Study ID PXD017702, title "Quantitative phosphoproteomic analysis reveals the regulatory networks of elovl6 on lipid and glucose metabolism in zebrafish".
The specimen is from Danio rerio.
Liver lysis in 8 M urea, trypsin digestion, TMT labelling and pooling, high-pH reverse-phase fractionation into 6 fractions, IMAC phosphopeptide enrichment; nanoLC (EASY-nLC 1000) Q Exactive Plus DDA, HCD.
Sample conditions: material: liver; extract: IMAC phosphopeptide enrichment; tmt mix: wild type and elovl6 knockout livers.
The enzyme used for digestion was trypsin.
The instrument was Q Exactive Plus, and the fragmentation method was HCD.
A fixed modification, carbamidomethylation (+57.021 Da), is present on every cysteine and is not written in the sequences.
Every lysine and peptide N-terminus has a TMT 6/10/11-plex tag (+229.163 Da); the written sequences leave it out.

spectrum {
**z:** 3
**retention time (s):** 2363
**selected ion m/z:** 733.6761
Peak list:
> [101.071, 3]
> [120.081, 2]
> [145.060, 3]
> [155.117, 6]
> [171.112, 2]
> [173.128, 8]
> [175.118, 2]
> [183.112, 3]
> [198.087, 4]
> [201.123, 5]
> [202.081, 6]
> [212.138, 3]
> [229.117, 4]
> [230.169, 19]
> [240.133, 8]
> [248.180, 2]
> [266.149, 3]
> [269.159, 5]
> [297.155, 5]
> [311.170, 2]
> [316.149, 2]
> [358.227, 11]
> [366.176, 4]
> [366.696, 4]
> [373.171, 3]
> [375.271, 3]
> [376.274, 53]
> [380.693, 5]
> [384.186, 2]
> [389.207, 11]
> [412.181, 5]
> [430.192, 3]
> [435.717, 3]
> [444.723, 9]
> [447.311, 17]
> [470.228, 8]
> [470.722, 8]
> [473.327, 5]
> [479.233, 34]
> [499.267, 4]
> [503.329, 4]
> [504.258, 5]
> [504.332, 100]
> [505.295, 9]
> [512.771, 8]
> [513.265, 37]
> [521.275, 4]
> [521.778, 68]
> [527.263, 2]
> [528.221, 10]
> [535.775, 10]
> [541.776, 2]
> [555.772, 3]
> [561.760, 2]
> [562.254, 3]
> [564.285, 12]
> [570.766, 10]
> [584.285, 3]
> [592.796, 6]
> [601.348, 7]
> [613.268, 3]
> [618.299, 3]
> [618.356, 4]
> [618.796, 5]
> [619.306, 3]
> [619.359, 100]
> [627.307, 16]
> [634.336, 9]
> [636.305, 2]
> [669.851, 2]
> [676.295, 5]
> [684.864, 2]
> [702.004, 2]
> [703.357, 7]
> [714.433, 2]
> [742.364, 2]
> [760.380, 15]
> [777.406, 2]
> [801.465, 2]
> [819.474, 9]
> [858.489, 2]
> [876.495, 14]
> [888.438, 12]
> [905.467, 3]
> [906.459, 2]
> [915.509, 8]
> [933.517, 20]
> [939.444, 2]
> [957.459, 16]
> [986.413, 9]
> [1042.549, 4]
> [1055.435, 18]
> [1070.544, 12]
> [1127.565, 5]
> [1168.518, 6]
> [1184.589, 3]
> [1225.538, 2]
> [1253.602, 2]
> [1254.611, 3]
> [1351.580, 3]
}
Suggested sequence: QFES[+79.9663]GQS[+79.9663]LGGSLDGAK, 0.99
Modified residues: phosphorylation on S4 and phosphorylation on S7
Elemental formula: C82[13C]8H147N21[15N]2O36P2
Mass error: +0.1 ppm
Matched intensity: 53%
Protein match: Gap junction protein (gja13.1, Q7T2D7)
Location: 261-276
Species: Danio rerio
Neutral mass: 2198.006 Da
Ion assignments: 376.274: y1 +K; 447.311: y2 +A; 504.332: y3 +G; 619.359: y4 +D; 819.474: y6 +SL; 876.495: y7 +G; 933.517: y8 +G; 358.227: b1 +Q; 505.295: b2 +F; 634.336: b3 +E; 986.413: b6 +S[+79.9663]GQ; 601.348: y4-H2O; 714.433: y5-H2O; 801.465: y6-H2O; 858.489: y7-H2O; 915.509: y8-H2O; 703.357: b4-H3PO4; 760.380: b5-H3PO4; 888.438: b6-H3PO4; 1055.435: b7-H3PO4; 1168.518: b8-H3PO4; 1225.538: b9-H3PO4; 145.060: GS internal; 171.112: LG internal; 173.128: SL-CO internal; 183.112: SL-H2O internal; 201.123: SL internal; 202.081: GGS internal; 229.117: LD internal; 316.149: SLD internal; 373.171: GSLD internal; 101.071: imm(Q); 120.081: imm(F); 230.169: tag ion